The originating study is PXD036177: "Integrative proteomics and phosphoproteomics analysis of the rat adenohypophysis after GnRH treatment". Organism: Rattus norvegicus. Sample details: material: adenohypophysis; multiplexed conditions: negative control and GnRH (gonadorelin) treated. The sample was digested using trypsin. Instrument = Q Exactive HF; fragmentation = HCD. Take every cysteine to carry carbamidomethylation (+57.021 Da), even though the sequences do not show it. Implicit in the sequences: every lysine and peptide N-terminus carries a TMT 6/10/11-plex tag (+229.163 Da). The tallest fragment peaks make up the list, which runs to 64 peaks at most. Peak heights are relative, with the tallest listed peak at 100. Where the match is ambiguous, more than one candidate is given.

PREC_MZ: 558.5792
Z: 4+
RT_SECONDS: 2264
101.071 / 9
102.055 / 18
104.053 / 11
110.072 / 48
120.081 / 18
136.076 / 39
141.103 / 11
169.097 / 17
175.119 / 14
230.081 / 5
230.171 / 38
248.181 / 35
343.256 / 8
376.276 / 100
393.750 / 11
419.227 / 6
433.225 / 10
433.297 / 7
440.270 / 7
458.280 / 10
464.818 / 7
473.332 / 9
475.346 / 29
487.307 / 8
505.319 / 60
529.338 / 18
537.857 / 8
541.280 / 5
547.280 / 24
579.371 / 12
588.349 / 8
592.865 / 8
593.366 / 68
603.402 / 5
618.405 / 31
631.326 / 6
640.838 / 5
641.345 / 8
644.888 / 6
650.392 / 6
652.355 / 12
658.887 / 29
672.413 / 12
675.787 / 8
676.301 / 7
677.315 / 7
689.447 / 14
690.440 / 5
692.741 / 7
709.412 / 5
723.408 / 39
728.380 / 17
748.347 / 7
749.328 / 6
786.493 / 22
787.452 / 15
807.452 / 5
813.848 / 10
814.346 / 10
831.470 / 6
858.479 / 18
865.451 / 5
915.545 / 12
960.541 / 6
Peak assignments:
376.276  y1 +K
505.319  y2 +E
618.405  y3 +L
689.447  y4 +A
786.493  y5 +P
393.750  y5++
915.545  y6 +E
464.818  b4++
529.338  b5++ +E
593.366  b6++ +Q
658.887  b7++ +M
723.408  b8++ +E
807.452  b10++ +PA
487.307  y2-H2O
672.413  y4-NH3
141.103  PA-CO internal
169.097  PA internal
101.071  immonium Q
102.055  immonium E
104.053  immonium M
230.171  cleaved tag
Possible identities:
1. KVIEEQMEPALEK - very strong, 99%
Modified residues: only the fixed ones | Chemical formula: C91[13C]12H174N19[15N]3O29S | Error: +1.1 ppm | Bond coverage: 9 of 12 | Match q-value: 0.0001 | Protein match: Leucine-rich PPR motif-containing protein, mitochondrial (Lrpprc, Q5SGE0) | Location: 1222-1234